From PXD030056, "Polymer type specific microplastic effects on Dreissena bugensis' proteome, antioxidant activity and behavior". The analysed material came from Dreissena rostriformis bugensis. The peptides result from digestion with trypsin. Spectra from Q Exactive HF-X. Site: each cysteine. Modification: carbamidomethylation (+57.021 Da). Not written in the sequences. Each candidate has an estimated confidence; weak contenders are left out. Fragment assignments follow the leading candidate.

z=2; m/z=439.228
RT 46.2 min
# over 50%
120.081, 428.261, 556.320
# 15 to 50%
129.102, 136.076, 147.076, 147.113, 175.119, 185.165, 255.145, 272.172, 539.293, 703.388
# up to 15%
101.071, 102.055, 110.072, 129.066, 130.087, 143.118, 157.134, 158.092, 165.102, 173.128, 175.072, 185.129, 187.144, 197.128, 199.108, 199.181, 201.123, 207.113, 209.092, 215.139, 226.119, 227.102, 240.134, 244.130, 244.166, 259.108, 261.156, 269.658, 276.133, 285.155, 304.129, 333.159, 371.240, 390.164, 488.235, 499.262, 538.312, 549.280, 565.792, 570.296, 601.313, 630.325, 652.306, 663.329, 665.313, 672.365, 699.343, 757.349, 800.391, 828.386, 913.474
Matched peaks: 101.071 -> imm Q, 120.081 -> imm F, 147.076 -> a2, 158.092 -> y1-NH3, 175.072 -> b2, 175.119 -> y1, 197.128 -> internal VP, 255.145 -> y2-NH3, 272.172 -> y2, 276.133 -> internal FQ, 285.155 -> internal QGV, 304.129 -> b3-H2O, 333.159 -> internal FQG, 371.240 -> y3, 428.261 -> y4, 539.293 -> y5-NH3, 556.320 -> y5, 703.388 -> y6
Sequence: SSFQGVPR
Confidence in the match: 99%
Lower-ranked matches: -
Modified residues: none
Cleavages seen: 6 of 7
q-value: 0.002
Neutral mass: 876.441 Da
Cleavage: one end was not made by the enzyme
Residues whose order the peaks leave open: none